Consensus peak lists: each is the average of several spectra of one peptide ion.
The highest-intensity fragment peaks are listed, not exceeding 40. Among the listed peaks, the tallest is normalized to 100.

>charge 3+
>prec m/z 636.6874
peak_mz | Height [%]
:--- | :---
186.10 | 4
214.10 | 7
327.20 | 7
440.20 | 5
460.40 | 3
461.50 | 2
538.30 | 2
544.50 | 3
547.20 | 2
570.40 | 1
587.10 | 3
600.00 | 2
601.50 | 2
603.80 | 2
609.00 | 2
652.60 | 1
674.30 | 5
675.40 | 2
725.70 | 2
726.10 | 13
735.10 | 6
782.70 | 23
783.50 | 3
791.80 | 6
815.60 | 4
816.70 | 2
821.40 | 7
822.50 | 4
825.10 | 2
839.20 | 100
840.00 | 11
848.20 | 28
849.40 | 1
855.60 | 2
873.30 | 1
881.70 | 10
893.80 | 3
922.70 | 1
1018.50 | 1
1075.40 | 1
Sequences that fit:
1) NVLIFDLGGGTFDVSLLK (99%)
PTMs: none | Monoisotopic mass: 1907.0404 Da | Share of listed intensity explained: 81% | Protein: Ribosome-associated molecular chaperone sks2 (sks2, Q10284) | Protein positions: 196-213
Assignments: 186.10 (a_2), 214.10 (b_2), 327.20 (b_3), 440.20 (b_4), 460.40 (y_4), 544.50 (b_11^2), 547.20 (y_11^2), 609.00 (b_12-H2O^2), 726.10 (y_14-H2O^2), 735.10 (y_14^2), 782.70 (y_15-H2O^2 or y_15-NH3^2), 815.60 (b_7), 816.70 (b_7 13C), 821.40 (y_7), 822.50 (y_7 13C), 825.10 (b_16^2), 839.20 (y_16-H2O^2), 848.20 (y_16^2), 881.70 (b_17^2)

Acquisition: The sample comes from Schizosaccharomyces pombe. Spectra were acquired by CID fragmentation. The fragment scans are low resolution (about ±0.5 m/z).